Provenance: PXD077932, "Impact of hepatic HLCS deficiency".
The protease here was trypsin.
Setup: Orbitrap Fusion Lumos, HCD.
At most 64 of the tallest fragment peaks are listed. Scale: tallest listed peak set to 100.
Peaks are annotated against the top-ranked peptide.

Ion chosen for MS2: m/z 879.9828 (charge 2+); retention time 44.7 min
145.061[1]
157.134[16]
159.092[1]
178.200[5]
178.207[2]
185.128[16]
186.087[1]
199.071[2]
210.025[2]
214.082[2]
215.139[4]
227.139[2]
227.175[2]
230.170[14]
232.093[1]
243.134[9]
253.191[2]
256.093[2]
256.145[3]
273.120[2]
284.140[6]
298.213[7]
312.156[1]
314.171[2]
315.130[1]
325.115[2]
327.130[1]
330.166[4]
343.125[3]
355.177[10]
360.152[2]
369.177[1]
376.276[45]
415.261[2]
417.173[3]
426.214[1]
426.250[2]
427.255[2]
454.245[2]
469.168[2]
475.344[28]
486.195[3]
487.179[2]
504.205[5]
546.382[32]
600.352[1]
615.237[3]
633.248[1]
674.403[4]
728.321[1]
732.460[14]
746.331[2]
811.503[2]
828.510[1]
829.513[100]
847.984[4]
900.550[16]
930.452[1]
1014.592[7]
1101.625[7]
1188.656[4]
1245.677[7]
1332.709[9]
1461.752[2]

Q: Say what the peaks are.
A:
376.276 y1 +K[TMT6plex]
475.344 y2 +V
546.382 y3 +A
732.460 y4 +W
829.513 y5 +P
900.550 y6 +A
1014.592 y7 +N
1101.625 y8 +S
1188.656 y9 +S
1245.677 y10 +G
1332.709 y11 +S
1461.752 y12 +E
185.128 b2 +AI
298.213 b3 +L
427.255 b4 +E
930.452 b10
157.134 a2
145.061 SG internal
186.087 NA internal
214.082 SGS-H2O internal
215.139 LE-CO internal
227.175 IL internal
232.093 SGS internal
243.134 LE internal
256.145 PW-CO internal
273.120 SNA internal
284.140 PW internal
312.156 LES-H2O internal
330.166 LES internal
355.177 APW internal
360.152 SSNA internal
426.214 APWA internal
454.245 PWAV internal
159.092 imm(W)
230.170 tag ion

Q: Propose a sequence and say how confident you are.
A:
#1 AILESGSSNAPWAVK[TMT6plex] 0.99

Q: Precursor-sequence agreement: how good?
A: m/z (calc) = 879.9830; error = -0.3 ppm.